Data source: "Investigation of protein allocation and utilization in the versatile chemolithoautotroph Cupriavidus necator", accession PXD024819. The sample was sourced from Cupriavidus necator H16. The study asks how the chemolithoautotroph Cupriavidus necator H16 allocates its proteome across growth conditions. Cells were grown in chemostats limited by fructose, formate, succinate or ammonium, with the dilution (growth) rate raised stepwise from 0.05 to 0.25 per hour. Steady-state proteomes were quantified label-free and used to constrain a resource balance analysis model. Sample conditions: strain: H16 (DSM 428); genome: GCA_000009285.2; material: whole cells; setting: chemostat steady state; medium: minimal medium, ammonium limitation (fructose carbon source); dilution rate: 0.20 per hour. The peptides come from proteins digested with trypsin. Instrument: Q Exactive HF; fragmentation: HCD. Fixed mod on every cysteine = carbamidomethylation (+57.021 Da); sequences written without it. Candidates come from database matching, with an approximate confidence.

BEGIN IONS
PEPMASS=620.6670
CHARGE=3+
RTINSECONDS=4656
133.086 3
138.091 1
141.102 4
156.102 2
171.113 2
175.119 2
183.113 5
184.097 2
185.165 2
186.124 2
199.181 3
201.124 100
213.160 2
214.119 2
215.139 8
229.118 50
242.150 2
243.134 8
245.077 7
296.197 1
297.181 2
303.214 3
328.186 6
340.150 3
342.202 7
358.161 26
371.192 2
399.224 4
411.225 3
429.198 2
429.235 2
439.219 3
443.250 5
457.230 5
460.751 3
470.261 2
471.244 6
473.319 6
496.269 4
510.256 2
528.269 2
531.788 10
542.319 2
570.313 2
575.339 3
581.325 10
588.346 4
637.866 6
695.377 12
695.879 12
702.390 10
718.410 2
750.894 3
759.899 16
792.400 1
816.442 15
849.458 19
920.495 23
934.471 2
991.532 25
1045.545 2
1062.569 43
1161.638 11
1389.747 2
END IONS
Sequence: DLLEDLVAAAFNDAVRK (0.99)
Elemental formula: C82H134N22O27
Calculated monoisotopic mass: 1858.9789 Da
Explained intensity: 90%
Cleavages seen: 13 of 16
Neutral mass: 1858.979 Da
Order not shown by the fragments: D1-L2, A14-V15, R16-K17
Annotated peaks: 201.12 a(2) | 229.12 b(2) | 1062.57 y(10) | 358.16 int. LED | 991.53 y(9) | 920.50 y(8) | 849.46 y(7) | 759.90 y(14)^2 | 816.44 y(15)^2 | 695.88 y(13)^2 isotope | 695.38 y(13)^2 | 1161.64 y(11) | 581.33 y(11)^2 | 531.79 y(10)^2 | 702.39 y(6) | 243.13 int. LE | 215.14 int. LE-CO | 245.08 int. ED | 342.20 b(3) | 473.32 y(4) | 637.87 y(12)^2 | 471.24 b(4) | 328.19 int. DLV | 457.23 int. EDLV | 443.25 a(4) | 496.27 y(9)^2 | 399.22 int. DLVA | 588.35 y(5) | 303.21 y(2) | 340.15 int. LED-H2O | 750.89 y(14)-H2O^2 | 460.75 y(8)^2 | 1045.55 y(10)-NH3 | 213.16 int. LV | 185.17 int. LV-CO | 171.11 int. VA | 242.15 int. VAA | 214.12 int. AAA | 1389.75 y(13)